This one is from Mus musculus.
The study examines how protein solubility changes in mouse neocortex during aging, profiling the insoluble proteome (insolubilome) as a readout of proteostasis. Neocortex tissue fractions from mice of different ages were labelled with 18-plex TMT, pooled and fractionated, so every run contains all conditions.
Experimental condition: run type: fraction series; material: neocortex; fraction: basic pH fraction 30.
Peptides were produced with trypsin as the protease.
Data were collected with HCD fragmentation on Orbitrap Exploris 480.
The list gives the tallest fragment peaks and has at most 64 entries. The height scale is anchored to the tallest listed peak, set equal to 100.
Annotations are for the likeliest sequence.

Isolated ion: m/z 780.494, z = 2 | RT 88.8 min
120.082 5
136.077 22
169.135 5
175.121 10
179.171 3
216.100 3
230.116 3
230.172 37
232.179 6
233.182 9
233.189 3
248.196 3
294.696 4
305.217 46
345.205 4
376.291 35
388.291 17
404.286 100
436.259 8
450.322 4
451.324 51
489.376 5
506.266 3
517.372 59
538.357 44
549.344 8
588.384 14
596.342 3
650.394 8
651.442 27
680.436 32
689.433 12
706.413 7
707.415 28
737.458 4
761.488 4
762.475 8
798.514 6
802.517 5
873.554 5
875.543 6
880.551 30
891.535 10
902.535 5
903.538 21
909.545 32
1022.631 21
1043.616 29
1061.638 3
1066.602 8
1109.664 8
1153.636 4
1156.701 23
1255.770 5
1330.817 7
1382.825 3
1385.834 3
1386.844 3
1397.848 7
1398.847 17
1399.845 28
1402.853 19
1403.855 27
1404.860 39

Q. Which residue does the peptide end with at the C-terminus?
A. Lysine, written K.

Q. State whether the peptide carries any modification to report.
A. Yes, the peptide has a TMTpro tag on the N-terminus and a TMTpro tag on K8.

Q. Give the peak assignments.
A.
451.324 y(1)
538.357 y(2)
651.442 y(3)
880.551 y(5)
1043.616 y(6)
1156.701 y(7)
404.286 b(1)
517.372 b(2)
680.436 b(3)
909.545 b(5)
1022.631 b(6)
1109.664 b(7)
761.488 y(4)-H2O
762.475 y(4)-NH3
891.535 b(5)-H2O
376.291 a(1)
489.376 a(2)
230.116 internal TQ
506.266 internal IYTQ
136.077 Imm-Y
305.217 intact tag

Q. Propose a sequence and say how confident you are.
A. {"(tmtpro)-VIYTQLSK(tmtpro)": "firm, 99%"}

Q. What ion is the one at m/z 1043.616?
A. The ion y(6) accounts for m/z 1043.616: the last 6 residues (YTQLSK), charge 1+.

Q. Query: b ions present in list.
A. b1, b2, b3, b5, b6 and b7.

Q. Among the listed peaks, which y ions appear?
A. y1, y2, y3, y5, y6 and y7.